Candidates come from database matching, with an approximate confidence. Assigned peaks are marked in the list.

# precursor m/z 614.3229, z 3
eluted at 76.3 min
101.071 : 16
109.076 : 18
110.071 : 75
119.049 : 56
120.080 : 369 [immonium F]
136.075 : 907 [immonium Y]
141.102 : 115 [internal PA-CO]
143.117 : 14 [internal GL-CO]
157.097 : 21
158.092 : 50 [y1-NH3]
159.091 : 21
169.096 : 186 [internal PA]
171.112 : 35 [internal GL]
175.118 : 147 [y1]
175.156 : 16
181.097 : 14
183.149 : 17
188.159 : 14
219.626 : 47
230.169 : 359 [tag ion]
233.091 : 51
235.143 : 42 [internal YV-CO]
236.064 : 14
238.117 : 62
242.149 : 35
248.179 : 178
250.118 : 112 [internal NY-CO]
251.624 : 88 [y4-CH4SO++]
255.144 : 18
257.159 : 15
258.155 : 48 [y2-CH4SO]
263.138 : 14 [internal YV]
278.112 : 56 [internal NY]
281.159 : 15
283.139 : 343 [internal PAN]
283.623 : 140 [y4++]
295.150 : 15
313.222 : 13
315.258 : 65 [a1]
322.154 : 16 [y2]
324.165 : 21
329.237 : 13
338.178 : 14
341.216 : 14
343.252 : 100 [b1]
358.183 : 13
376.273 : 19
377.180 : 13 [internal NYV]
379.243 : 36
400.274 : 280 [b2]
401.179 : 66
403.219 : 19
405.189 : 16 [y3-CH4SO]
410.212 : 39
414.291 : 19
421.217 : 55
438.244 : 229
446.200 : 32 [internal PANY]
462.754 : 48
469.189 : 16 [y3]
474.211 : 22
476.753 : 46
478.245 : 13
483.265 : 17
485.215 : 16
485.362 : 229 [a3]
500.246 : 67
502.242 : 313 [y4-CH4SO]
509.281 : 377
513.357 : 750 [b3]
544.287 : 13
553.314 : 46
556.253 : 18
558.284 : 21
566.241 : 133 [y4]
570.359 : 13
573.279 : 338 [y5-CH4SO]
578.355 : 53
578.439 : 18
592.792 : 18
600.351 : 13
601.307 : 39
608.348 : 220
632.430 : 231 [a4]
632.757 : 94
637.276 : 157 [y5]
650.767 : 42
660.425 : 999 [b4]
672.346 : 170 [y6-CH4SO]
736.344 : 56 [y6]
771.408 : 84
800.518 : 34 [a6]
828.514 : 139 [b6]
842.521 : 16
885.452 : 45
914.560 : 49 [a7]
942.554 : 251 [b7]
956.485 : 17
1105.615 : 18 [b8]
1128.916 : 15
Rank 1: (tmt)-LGLFPANYVAPM(ox)M(ox)R
Estimated confidence: 99%
Error: -6.0 ppm
Bonds covered: 12 of 13
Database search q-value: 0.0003
Protein: GRB2-related adaptor protein 2 (Grap2, O89100)
Organism: Mus musculus
Precursor neutral mass: 1839.947 Da
Residues whose order the peaks leave open: P5-A6

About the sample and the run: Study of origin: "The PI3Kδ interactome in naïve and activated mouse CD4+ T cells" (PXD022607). Sample: Mus musculus. Sample details: material: CD4+ T cell blasts; extract: streptavidin affinity purification; mixed: p110δ-AviTag vs control pull-down, unstimulated vs TCR-stimulated. Digestion enzyme: trypsin. Instrument used: Q Exactive Plus. Fragmentation used: HCD.